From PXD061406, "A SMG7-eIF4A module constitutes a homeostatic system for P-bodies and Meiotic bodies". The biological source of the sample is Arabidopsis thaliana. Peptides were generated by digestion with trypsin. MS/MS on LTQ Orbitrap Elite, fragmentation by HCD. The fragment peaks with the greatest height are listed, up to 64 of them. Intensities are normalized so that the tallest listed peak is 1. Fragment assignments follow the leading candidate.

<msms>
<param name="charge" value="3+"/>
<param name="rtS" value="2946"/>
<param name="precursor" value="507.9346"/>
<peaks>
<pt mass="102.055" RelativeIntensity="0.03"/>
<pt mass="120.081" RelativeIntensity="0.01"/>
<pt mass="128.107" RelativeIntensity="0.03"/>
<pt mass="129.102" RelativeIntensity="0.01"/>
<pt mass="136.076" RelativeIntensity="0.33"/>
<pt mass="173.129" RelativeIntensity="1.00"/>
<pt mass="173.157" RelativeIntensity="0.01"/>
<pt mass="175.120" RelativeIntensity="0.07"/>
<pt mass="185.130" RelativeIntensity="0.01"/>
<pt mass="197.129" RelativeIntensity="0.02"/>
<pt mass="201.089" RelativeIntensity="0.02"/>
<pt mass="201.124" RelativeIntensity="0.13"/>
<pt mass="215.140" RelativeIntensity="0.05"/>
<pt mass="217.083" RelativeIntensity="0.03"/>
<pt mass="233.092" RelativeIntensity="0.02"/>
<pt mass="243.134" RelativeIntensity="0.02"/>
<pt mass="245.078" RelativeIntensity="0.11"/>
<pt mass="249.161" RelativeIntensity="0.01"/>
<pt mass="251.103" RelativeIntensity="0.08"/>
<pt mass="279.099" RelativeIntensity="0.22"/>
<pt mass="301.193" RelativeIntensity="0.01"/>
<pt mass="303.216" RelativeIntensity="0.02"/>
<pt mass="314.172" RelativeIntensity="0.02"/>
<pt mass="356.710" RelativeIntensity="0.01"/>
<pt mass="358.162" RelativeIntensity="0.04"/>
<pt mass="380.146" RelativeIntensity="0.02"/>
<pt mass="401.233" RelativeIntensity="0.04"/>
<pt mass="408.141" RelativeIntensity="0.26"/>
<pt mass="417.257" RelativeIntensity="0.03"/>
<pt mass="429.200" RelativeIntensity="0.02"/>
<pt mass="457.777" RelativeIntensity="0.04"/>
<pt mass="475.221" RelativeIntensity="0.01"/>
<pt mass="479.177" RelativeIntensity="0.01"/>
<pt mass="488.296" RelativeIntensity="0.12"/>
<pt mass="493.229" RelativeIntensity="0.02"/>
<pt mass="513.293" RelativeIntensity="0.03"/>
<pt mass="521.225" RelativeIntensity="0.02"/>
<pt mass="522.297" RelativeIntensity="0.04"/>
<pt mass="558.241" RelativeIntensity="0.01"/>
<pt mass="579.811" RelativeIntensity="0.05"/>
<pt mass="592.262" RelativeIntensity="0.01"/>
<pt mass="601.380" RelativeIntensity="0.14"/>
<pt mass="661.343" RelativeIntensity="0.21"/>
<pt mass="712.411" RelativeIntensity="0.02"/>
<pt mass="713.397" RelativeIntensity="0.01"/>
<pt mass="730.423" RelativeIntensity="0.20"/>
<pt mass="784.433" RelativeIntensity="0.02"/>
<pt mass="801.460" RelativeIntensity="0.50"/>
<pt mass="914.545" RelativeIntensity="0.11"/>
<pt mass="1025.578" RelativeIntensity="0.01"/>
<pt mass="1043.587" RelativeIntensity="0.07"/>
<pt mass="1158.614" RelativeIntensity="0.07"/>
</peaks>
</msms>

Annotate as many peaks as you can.
175.120 = y1 +R; 303.216 = y2 +K; 417.257 = y3 +N; 488.296 = y4 +A; 601.380 = y5 +L; 301.193 = y5++; 730.423 = y6 +E; 801.460 = y7 +A; 401.233 = y7++; 914.545 = y8 +I; 457.777 = y8++; 1043.587 = y9 +E; 522.297 = y9++; 1158.614 = y10 +D; 579.811 = y10++; 661.343 = y11++ +Y; 201.124 = b2 +SI; 712.411 = y6-H2O; 713.397 = y6-NH3; 356.710 = y6-H2O++; 784.433 = y7-NH3; 1025.578 = y9-H2O; 513.293 = y9-H2O++; 173.129 = a2; 185.130 = internal-IA; 201.089 = internal-AE; 215.140 = internal-EI-CO; 217.083 = internal-DE-CO; 243.134 = internal-EI; 245.078 = internal-DE; 251.103 = internal-YD-CO; 279.099 = internal-YD; 314.172 = internal-EIA; 358.162 = internal-DEI; 408.141 = internal-YDE; 429.200 = internal-DEIA; 521.225 = internal-IYDE; 102.055 = E immonium; 136.076 = Y immonium

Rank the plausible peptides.
1. SIYDEIAELANKR	99%

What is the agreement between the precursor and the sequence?
With a calculated m/z of 507.9351, the error comes to -1.0 ppm.

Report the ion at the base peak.
The peak at m/z 173.129 belongs to a2, i.e. the first 2 residues (SI), charge 1+, minus CO.

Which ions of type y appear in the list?
y1, y2, y3, y4, y5, y6, y7, y8, y9, y10 and y11.

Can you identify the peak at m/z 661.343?
That's y11++ at m/z 661.343, in other words the last 11 residues (YDEIAELANKR), charge 2+.